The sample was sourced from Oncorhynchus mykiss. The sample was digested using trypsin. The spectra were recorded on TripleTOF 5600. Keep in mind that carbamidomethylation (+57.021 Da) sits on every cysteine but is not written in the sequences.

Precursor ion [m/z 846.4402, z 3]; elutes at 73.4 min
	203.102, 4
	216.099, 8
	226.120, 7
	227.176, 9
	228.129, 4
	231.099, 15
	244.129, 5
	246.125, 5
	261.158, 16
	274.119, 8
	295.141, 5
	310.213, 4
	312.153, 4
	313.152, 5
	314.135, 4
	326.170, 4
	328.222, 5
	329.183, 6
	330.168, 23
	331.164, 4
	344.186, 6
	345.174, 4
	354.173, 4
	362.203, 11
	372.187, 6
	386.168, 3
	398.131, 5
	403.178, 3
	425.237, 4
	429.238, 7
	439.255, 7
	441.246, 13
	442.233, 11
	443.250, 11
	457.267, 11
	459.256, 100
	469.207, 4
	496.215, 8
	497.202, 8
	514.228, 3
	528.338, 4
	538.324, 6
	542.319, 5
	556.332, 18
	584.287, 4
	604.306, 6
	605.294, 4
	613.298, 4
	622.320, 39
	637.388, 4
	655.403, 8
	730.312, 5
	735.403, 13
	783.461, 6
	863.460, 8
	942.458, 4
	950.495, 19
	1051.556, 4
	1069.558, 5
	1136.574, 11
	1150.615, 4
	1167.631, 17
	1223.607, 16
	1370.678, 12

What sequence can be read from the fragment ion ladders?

The precursor is at m/z 846.4402, its charge is 3+, and its neutral mass is 2536.299 Da.

For the y series, read from the C-terminus and start from water plus a proton (19.018):
y2 261.158: +242.140 = a gap, perhaps E + L/I, or K + N
y3 362.203: +101.045 = T
y4 459.256: +97.053 = P
y5 622.320: +163.064 = Y
y6 735.403: +113.083 = L/I
y7 863.460: +128.057 = Q
y8 950.495: +87.035 = S
y9 1136.574: +186.079 = W
y10 1223.607: +87.033 = S
y11 1370.678: +147.071 = F
Mass difference, last y ion to MH+: 1166.63 = residues not identified by this step

b series, N-terminal residue first, counted from a proton (1.007):
b2 227.176: +226.169 = maybe L/I + L/I
b3 328.222: +101.046 = T
b4 457.267: +129.045 = E
b5 556.332: +99.065 = V
b6 655.403: +99.071 = V
b7 783.461: +128.058 = Q
b ion 1167.631: +384.170 = residues not identified by this step

Combined: [226.169]TEVVQ[384.170]FSWSQLYPT[242.140]. These steps give only the mass of each gap. Mass does not tell L from I, so L stands for either.

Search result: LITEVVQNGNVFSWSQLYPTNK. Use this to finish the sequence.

The gap of 226.169 is LI, calculated 226.168.
The gap of 384.170 is NGNV, calculated 384.176.
The gap of 242.140 is NK, calculated 242.138.
The whole peptide comes to 2536.296 Da, against 2536.299 measured.

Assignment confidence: 99%
What each peak is: internal-TE-CO = 203.102; internal-SQ = 216.099; b2 = 227.176; internal-TE = 231.099; y2-NH3 = 244.129; internal-SW-CO = 246.125; y2 = 261.158; internal-SW = 274.119; internal-PTN-H2O = 295.141; b3-H2O = 310.213; internal-TEV-H2O = 312.153; internal-PTN = 313.152; b3 = 328.222; internal-SQL = 329.183; internal-TEV = 330.168; y3-NH3 = 345.174; y3 = 362.203; internal-TEVV = 429.238; b4-H2O = 439.255; y4-H2O = 441.246; y4-NH3 = 442.233; internal-ITEV = 443.250; b4 = 457.267; y4 = 459.256; a5 = 528.338; b5-H2O = 538.324; b5 = 556.332; y5-H2O = 604.306; y5-NH3 = 605.294; y5 = 622.320; b6-H2O = 637.388; b6 = 655.403; y6 = 735.403; b7 = 783.461; y7 = 863.460; y8 = 950.495; y9 = 1136.574; b11-NH3 = 1150.615; b11 = 1167.631; y10 = 1223.607; y11 = 1370.678